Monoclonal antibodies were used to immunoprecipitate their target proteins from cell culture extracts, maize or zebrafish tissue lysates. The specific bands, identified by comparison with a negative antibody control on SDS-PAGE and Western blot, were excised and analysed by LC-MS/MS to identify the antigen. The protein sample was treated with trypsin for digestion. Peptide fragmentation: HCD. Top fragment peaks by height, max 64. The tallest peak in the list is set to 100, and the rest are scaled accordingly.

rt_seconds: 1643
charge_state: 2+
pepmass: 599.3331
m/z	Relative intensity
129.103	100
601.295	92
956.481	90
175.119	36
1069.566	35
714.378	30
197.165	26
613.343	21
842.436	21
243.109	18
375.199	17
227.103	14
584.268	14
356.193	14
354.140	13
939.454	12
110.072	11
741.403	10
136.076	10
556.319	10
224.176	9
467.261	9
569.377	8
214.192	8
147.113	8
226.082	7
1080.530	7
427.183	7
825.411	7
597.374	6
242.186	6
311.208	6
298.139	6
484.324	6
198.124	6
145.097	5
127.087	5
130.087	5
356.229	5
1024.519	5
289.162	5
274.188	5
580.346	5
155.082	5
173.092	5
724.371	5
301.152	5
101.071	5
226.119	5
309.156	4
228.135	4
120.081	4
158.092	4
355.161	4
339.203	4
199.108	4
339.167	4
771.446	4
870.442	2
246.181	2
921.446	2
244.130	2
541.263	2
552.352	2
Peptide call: KINQLPEAER, probability 0.99
Elemental formula: C51H88N16O17 | Precursor mass error: +0.3 ppm | Protein match: Transmembrane protein 126A (TMEM126A, Q9H061) | Position in protein: 20-29 | Organism: Homo sapiens | Residues whose order the peaks leave open: P6-E7, A8-E9
Peak annotations: y1 175.119 | y3 375.199 | y5 601.295 | y5++ 301.152 | y6 714.378 | y7 842.436 | y8 956.481 | y9 1069.566 | b2 242.186 | b3 356.229 | b5 597.374 | y1-NH3 158.092 | y5-NH3 584.268 | y7-NH3 825.411 | y8-NH3 939.454 | b2-H2O 224.176 | b3-NH3 339.203 | b4-NH3 467.261 | b5-NH3 580.346 | a2 214.192 | a5 569.377 | internal-PE-CO 199.108 | internal-PE 227.103 | internal-IN 228.135 | internal-NQ 243.109 | internal-PEA 298.139 | internal-INQ 356.193 | internal-PEAE 427.183 | Q immonium 101.071